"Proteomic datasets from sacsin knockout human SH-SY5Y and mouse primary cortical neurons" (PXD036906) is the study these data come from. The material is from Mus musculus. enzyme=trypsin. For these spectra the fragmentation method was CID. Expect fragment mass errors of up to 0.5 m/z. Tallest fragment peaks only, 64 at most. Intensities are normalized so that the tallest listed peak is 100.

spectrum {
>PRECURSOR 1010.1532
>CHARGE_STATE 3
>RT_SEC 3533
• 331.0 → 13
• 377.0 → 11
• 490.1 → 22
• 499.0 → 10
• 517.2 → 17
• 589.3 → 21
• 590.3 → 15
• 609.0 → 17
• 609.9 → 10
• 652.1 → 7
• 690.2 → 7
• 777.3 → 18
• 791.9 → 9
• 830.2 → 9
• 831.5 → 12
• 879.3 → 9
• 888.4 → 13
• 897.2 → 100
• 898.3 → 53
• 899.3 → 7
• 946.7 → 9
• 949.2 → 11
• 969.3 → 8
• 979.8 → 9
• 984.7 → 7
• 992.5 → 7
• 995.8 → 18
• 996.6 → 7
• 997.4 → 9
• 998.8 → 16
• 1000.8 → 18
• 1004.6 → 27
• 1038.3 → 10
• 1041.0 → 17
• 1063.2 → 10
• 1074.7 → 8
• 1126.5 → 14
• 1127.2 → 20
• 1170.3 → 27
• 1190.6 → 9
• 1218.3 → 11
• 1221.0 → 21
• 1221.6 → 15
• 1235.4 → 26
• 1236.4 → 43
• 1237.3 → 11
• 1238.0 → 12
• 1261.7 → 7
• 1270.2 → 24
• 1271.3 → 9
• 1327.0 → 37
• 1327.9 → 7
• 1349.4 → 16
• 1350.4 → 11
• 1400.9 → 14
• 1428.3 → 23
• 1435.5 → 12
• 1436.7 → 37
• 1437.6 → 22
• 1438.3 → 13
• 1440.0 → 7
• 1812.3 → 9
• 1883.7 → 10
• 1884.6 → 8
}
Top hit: [TMT6plex]-FLVTSATNGDISC[Carbamidomethyl]SEATGVQEDADRR
Assignment confidence: highly likely
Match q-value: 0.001
Order not shown by the fragments: A6-D10, I11-S12, C13-T17, G18-D22, A23-D24
Annotated peaks:
  331.0 y2
  517.2 y4
  897.2 y16^2+
  1126.5 y21^2+
  1170.3 y22^2+
  1221.0 y23^2+
  1270.2 y24^2+
  1327.0 y25^2+
  377.0 b1
  490.1 b2
  589.3 b3
  690.2 b4
  777.3 b5
  1235.4 b10
  1435.5 b12
  992.5 b17^2+
  1349.4 b24^2+
  499.0 y4-18
  888.4 y16-18^2+
  1261.7 y24-17^2+